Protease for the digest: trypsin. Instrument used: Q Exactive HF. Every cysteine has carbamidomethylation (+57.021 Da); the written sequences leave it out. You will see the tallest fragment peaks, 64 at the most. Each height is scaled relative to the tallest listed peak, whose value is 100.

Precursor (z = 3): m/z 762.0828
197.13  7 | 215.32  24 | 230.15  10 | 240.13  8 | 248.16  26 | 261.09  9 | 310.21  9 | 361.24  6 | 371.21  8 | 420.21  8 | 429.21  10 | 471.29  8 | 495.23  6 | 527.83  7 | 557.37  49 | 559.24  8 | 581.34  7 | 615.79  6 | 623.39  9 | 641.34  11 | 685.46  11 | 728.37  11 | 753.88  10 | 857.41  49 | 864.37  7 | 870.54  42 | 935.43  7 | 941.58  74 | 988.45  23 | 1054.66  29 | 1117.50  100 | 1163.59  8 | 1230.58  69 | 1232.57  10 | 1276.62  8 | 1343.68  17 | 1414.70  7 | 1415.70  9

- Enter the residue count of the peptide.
  Number of residues: 21.

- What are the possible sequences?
  RVDQAASEMELIAGQKPVITK
Certainty: 99%

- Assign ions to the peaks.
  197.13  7 int. PV | 215.32  24 unassigned | 230.15  10 y2-H2O+ | 240.13  8 unassigned | 248.16  26 y2+ | 261.09  9 int. EM | 310.21  9 int. PVI | 361.24  6 y3+ | 371.21  8 b3+ | 420.21  8 b8-H2O++ | 429.21  10 b8++ | 471.29  8 y9++ | 495.23  6 unassigned | 527.83  7 y10++ | 557.37  49 y5+ | 559.24  8 unassigned | 581.34  7 unassigned | 615.79  6 b11++ | 623.39  9 unassigned | 641.34  11 b6+ | 685.46  11 y6+ | 728.37  11 b7+ | 753.88  10 unassigned | 857.41  49 b8+ | 864.37  7 unassigned | 870.54  42 y8+ | 935.43  7 unassigned | 941.58  74 y9+ | 988.45  23 b9+ | 1054.66  29 y10+ | 1117.50  100 b10+ | 1163.59  8 unassigned | 1230.58  69 b11+ | 1232.57  10 unassigned | 1276.62  8 unassigned | 1343.68  17 unassigned | 1414.70  7 b13+ | 1415.70  9 b13+ isotope

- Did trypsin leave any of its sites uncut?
  The missed-cleavage count is 1, with no cut after R1.

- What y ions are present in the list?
  y2, y3, y5, y6, y8, y9 and y10.